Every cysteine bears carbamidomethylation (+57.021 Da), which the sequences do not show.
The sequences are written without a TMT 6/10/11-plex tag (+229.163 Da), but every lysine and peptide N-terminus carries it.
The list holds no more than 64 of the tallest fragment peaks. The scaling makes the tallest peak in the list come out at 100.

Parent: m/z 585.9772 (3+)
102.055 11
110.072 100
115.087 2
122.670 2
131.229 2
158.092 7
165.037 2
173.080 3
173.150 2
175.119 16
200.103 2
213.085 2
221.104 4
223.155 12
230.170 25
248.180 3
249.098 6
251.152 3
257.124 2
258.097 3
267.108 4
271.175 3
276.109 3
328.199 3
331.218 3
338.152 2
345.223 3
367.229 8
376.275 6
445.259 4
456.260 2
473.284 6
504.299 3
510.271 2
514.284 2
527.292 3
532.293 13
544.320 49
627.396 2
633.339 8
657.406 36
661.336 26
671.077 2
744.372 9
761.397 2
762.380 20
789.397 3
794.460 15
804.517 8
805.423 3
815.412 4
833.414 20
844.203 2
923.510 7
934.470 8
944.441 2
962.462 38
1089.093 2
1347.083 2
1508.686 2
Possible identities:
* TNSETAEHIAQGLR, probability 0.99
Molecular formula: C70[13C]4H123N22[15N]O26; Error: -0.9 ppm; Bond coverage: 12 of 13; Organism: Homo sapiens; Neutral mass: 1754.910 Da; Peptide ends: one end was not made by the enzyme; Order not shown by the fragments: G12-L13
Labelled peaks:
mz,ion
110.072,Imm-H
544.320,y5
962.462,b7
657.406,y6
661.336,b4
230.170,cleaved tag
762.380,b5
833.414,b6
175.119,y1
794.460,y7
532.293,b3
223.155,int HI-CO
102.055,Imm-E
744.372,b5-H2O
934.470,a7
633.339,a4
923.510,y8
158.092,y1-NH3
473.284,y4
249.098,int EH-H2O
267.108,int EH
815.412,b6-H2O
445.259,b2
328.199,y3-NH3
345.223,y3
805.423,a6
251.152,int HI
504.299,a3
527.292,y5-NH3
331.218,b1
271.175,y2-NH3
944.441,b7-H2O
200.103,int AQ
514.284,b3-H2O
456.260,y4-NH3
257.124,int AQG

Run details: Species sampled: Homo sapiens. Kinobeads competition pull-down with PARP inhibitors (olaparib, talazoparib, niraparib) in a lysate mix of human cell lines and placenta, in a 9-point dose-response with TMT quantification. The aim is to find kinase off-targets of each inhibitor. Conditions of this sample: material: lysate mix of HEK293, K-562, HepG2 cells and placenta; method: kinobeads pull-down, TMT labelled. Digested with trypsin.